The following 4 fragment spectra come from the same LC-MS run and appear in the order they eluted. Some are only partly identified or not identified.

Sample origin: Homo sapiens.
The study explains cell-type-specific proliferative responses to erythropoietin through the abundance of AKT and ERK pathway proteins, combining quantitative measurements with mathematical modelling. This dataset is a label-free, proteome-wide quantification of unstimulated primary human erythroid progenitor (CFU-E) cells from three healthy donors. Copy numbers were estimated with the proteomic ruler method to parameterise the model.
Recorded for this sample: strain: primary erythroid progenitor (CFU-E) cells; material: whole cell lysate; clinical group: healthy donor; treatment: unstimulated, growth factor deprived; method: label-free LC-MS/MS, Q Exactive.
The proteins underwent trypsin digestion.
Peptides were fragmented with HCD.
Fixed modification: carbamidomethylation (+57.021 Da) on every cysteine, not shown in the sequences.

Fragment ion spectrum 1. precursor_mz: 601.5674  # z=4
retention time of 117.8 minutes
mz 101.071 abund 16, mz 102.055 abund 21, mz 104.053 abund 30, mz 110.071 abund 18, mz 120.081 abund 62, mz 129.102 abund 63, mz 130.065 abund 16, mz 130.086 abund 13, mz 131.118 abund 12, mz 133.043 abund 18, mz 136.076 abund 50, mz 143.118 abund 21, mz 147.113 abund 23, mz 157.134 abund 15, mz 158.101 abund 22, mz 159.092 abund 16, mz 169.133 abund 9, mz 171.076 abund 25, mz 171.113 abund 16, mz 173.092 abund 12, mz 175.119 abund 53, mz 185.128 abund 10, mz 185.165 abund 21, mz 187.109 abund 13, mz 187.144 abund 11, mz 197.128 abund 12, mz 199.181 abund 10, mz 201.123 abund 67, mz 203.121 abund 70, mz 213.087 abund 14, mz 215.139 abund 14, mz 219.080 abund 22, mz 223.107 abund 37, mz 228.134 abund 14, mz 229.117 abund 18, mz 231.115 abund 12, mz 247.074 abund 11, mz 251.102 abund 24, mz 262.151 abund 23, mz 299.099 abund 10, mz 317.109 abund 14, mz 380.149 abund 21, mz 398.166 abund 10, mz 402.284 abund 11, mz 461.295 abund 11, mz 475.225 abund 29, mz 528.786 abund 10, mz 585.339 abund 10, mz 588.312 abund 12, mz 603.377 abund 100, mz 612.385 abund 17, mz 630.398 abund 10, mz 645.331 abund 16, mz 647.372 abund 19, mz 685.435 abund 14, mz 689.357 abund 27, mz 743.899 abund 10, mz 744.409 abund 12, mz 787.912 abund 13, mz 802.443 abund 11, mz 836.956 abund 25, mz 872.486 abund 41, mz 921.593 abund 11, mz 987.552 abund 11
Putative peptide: MVN(deam)SNLASVEELKEIDVEVRK
Confidence in the match: toss-up
Alternative assignments: MVNSN(deam)LASVEELKEIDVEVRK (toss-up)
Marked peaks, taking the likeliest candidate: {"imm(E)": 102.055, "imm(M)": 104.053, "y1-H2O": 129.102, "y1-NH3": 130.086, "y1": 147.113, "a2": 203.121, "b2": 231.115, "y3": 402.284, "y5-H2O": 612.385, "y5": 630.398, "y12++": 743.899, "y14++": 836.956, "y15++": 872.486, "y8": 987.552}

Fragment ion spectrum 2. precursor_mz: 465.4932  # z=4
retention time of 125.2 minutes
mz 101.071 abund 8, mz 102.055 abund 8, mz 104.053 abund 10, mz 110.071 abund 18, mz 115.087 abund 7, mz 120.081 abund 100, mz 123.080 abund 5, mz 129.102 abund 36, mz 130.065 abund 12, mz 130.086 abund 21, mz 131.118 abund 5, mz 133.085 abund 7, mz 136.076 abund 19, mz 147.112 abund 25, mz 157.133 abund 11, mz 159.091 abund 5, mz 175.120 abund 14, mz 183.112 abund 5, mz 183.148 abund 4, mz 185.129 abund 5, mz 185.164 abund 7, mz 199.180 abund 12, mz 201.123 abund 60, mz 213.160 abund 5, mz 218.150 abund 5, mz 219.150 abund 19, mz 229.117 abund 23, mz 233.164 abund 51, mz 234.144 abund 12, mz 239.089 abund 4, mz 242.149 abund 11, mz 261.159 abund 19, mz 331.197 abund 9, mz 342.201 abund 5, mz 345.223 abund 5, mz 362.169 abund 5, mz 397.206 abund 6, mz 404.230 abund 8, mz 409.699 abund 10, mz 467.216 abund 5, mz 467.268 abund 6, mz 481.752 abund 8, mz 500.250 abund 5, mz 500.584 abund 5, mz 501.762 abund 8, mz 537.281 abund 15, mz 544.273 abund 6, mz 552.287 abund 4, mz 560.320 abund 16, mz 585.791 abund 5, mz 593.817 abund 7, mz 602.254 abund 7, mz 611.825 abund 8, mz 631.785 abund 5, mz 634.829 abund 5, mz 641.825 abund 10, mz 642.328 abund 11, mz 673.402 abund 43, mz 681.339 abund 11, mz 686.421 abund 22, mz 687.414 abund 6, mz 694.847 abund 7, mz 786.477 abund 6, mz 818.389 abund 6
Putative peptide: DLIQSDIAALHHFYSK via the M+1 peak
Confidence in the match: very likely
Alternative assignments: n/a
Bonds covered: 12 of 15
Marked peaks: {"imm(Q)": 101.071, "imm(H)": 110.071, "imm(F)": 120.081, "y1-H2O": 129.102, "y1-NH3": 130.086, "imm(Y)": 136.076, "y1": 147.112, "int IA-CO": 157.133, "int IA": 185.129, "a2": 201.123, "b2": 229.117, "y2": 234.144, "int IQ": 242.149, "b3": 342.201, "y3": 397.206, "y6++": 409.699, "y8++": 501.762, "y9++": 537.281, "y4": 544.273, "y10++": 593.817, "y11-H2O++": 642.328, "y5": 681.339, "y12++": 694.847, "y6": 818.389}

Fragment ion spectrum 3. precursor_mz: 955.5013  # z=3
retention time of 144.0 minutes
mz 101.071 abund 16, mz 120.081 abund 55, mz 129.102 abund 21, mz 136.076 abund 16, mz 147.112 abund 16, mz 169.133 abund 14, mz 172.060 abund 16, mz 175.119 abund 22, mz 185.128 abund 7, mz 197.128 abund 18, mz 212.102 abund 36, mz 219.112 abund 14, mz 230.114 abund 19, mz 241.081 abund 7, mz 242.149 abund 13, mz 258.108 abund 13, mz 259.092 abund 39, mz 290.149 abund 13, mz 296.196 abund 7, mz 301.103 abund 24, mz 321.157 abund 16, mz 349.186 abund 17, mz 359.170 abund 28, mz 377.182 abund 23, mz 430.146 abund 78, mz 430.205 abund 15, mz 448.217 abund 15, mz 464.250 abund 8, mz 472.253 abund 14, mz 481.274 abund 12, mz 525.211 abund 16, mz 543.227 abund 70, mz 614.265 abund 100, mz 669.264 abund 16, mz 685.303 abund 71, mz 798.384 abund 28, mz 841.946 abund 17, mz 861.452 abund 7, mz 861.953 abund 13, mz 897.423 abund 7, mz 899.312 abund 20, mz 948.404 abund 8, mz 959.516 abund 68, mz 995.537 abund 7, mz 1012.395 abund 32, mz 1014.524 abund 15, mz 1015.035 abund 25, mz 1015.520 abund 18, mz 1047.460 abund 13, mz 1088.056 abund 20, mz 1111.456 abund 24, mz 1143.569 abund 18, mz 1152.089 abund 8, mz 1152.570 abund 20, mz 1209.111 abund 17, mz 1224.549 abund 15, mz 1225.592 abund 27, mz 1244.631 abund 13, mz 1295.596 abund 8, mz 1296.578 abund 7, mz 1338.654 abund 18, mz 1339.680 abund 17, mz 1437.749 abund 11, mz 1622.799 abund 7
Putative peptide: ASAFALQEQPVVNAVIDDTTKEVVYR via the M+1 peak
Confidence in the match: very likely
Alternative assignments: n/a
Bonds covered: 12 of 25
Marked peaks: {"imm(Q)": 101.071, "imm(F)": 120.081, "imm(Y)": 136.076, "y1": 175.119, "b3-H2O": 212.102, "b3": 230.114, "int AFA": 290.149, "int PVV": 296.196, "y2-NH3": 321.157, "a4": 349.186, "b4-H2O": 359.170, "b4": 377.182, "b5-H2O": 430.205, "b5": 448.217, "int PVVNA": 481.274, "y15++": 861.452, "y15++ M+1": 861.953, "y17++": 959.516, "y8": 995.537, "y18-H2O++": 1014.524, "y18-NH3++": 1015.035, "y19++": 1088.056, "y20-NH3++": 1143.569, "y20++": 1152.089, "y10": 1225.592, "b13-NH3": 1338.654, "y12": 1437.749, "y14": 1622.799}

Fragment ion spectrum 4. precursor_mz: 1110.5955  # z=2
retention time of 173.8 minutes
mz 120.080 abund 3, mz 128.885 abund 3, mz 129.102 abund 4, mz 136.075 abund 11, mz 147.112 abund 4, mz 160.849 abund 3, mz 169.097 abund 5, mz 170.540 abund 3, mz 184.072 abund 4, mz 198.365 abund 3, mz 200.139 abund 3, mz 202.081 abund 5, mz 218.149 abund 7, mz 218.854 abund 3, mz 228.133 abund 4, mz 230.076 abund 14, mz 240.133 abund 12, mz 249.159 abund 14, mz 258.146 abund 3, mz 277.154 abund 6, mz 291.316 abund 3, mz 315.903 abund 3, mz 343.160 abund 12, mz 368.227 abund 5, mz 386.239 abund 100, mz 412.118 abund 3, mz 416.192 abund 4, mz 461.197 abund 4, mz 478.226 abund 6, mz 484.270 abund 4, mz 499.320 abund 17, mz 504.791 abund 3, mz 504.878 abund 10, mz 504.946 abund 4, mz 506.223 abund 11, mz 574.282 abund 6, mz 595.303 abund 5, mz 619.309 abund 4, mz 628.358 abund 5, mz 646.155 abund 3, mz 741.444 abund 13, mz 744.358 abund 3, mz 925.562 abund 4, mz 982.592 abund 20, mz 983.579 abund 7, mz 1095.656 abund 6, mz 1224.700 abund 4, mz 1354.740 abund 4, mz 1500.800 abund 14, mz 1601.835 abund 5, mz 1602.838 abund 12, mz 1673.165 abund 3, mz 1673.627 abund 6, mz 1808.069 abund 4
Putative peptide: LYNN(deam)ITFEELGALLEIPAAK
Confidence in the match: toss-up
Alternative assignments: LYN(deam)NITFEELGALLEIPAAK (toss-up)
Marked peaks, taking the likeliest candidate: {"imm(F)": 120.080, "y1-H2O": 129.102, "imm(Y)": 136.075, "y1": 147.112, "int PA": 169.097, "y2-H2O": 200.139, "int NN(deam)-CO": 202.081, "y2": 218.149, "int NN(deam)": 230.076, "int PAA": 240.133, "a2": 249.159, "b2": 277.154, "int NN(deam)I": 343.160, "y4-H2O": 368.227, "y4": 386.239, "a4": 478.226, "y5": 499.320, "b4": 506.223, "b5": 619.309, "y6": 628.358, "y7": 741.444, "y9": 925.562, "y10": 982.592, "y11": 1095.656, "y12": 1224.700}